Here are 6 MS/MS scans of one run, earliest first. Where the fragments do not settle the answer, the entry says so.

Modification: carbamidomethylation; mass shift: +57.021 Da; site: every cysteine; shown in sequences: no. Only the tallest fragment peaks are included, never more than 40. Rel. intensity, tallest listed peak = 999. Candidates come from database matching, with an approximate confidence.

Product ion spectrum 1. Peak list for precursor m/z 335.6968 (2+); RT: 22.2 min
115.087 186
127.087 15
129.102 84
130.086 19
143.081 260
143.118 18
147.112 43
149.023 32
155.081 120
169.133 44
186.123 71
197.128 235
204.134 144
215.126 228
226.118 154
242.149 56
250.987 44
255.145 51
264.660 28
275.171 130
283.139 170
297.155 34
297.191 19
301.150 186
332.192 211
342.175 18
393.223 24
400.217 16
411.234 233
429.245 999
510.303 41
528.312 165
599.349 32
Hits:
1) AAVPGAGK | high
Assignments:
* 115.087 = a2
* 127.087 = PG-CO internal
* 129.102 = y1-H2O
* 130.086 = y1-NH3
* 143.081 = b2
* 147.112 = y1
* 155.081 = PG internal
* 169.133 = VP-CO internal
* 186.123 = y2-H2O
* 197.128 = VP internal
* 204.134 = y2
* 215.126 = y5^2
* 226.118 = PGA internal
* 242.149 = b3
* 264.660 = y6^2
* 275.171 = y3
* 283.139 = PGAG internal
* 332.192 = y4
* 429.245 = y5
* 528.312 = y6
* 599.349 = y7

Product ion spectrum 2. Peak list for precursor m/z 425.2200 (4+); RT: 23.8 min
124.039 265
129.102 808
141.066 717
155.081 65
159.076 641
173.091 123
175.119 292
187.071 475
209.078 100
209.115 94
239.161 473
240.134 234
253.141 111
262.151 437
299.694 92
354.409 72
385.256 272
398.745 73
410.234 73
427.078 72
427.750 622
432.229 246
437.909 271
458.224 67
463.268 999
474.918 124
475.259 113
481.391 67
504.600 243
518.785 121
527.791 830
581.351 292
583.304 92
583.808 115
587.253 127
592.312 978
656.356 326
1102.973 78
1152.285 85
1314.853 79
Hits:
1) GEAEKEEAGAQGRPLR | high
Assignments:
* 159.076 = a2
* 175.119 = y1
* 187.071 = b2
* 299.694 = y5^2
* 385.256 = y3
* 427.750 = y8^2
* 437.909 = y12^3
* 458.224 = EAEK internal
* 463.268 = y9^2
* 504.600 = y14^3
* 518.785 = y10-H2O^2
* 527.791 = y10^2
* 581.351 = y5-NH3
* 583.304 = y11-H2O^2
* 583.808 = y11-H2O^2 isotope
* 592.312 = y11^2
* 656.356 = y12^2

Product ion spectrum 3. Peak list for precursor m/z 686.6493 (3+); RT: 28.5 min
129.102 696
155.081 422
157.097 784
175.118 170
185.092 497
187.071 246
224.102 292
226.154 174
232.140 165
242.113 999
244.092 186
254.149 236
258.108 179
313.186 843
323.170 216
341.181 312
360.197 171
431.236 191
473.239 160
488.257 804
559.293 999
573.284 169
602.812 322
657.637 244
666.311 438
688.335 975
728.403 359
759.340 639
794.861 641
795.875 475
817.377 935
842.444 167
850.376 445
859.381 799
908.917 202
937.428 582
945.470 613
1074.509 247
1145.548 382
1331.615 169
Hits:
1) SPGVEAGEGEAEKEEAGAQGR | high
Assignments:
* 155.081 = PG internal
* 157.097 = a2
* 175.118 = y1
* 185.092 = b2
* 187.071 = GE internal
* 224.102 = b3-H2O
* 232.140 = y2
* 242.113 = b3
* 244.092 = GEG internal
* 254.149 = PGV internal
* 258.108 = EAG internal
* 313.186 = a4
* 323.170 = b4-H2O
* 341.181 = b4
* 360.197 = y3
* 431.236 = y4
* 473.239 = y9^2
* 488.257 = y5
* 559.293 = y6
* 573.284 = y11^2
* 657.637 = y20^3
* 666.311 = y13^2
* 688.335 = y7
* 759.340 = y15^2
* 794.861 = y16^2
* 817.377 = y8
* 850.376 = y17-H2O^2
* 859.381 = y17^2
* 908.917 = y18^2
* 937.428 = y19^2
* 945.470 = y9
* 1074.509 = y10
* 1145.548 = y11
* 1331.615 = y13

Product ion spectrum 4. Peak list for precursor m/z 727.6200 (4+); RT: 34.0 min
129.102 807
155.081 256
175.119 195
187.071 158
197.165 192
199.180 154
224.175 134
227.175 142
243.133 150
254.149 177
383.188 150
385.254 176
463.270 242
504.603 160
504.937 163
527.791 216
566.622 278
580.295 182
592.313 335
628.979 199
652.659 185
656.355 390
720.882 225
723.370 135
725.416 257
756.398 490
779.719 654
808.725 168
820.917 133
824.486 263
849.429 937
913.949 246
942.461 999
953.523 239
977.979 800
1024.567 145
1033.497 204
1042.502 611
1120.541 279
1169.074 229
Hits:
1) KLLESPGVEAGEGEAEKEEAGAQGRPLR | fairly high
Assignments:
* 155.081 = PG internal
* 175.119 = y1
* 187.071 = GE internal
* 199.180 = LL-CO internal
* 224.175 = b2-H2O
* 227.175 = LL internal
* 243.133 = LE internal
* 254.149 = PGV internal
* 383.188 = PGVE internal
* 385.254 = y3
* 463.270 = y9^2
* 504.603 = y14^3
* 504.937 = y14^3 isotope
* 527.791 = y10^2
* 566.622 = y16^3
* 592.313 = y11^2
* 656.355 = y12^2
* 720.882 = y13^2
* 723.370 = precursor-NH3^4
* 725.416 = b7
* 756.398 = y14^2
* 779.719 = y23^3
* 808.725 = y24^3
* 820.917 = y15^2
* 824.486 = b8
* 849.429 = y16^2
* 913.949 = y17^2
* 942.461 = y18^2
* 953.523 = b9
* 977.979 = y19^2
* 1024.567 = b10
* 1033.497 = y20-H2O^2
* 1042.502 = y20^2
* 1120.541 = y22^2
* 1169.074 = y23^2

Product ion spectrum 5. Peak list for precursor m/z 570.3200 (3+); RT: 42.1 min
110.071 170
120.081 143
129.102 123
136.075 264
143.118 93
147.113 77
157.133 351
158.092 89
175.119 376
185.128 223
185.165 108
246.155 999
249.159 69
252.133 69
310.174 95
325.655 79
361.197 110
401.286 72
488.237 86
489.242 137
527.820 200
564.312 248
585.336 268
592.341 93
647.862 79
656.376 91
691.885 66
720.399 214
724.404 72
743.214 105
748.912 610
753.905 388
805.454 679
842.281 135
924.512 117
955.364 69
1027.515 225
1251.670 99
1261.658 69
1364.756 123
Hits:
1) [+42.0106]-GIGGAQELSLRPLEAR | fairly high
Assignments:
* 158.092 = y1-NH3
* 175.119 = y1
* 185.128 = a2
* 246.155 = y2
* 252.133 = b3-H2O
* 527.820 = y9^2
* 564.312 = precursor-H2O^3
* 585.336 = y5
* 592.341 = y10^2
* 647.862 = y11-NH3^2
* 656.376 = y11^2
* 691.885 = y12^2
* 720.399 = y13^2
* 724.404 = y6-NH3
* 748.912 = y14^2
* 805.454 = y15^2
* 1364.756 = y12-H2O

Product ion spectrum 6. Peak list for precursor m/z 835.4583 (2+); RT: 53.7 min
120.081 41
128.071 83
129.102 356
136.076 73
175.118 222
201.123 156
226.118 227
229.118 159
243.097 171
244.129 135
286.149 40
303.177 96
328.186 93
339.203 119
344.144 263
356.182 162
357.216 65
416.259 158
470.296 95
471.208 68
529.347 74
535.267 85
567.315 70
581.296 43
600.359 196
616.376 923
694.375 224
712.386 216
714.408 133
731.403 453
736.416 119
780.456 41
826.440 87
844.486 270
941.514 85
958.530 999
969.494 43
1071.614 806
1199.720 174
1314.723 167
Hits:
1) ARQNKINDIEAQLR with an M+1 precursor | low
Assignments:
* 175.118 = y1
* 416.259 = y3
* 712.386 = y6-NH3
* 826.440 = precursor-NH3^2

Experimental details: The biological material was derived from Homo sapiens. Peptide fragmentation: HCD.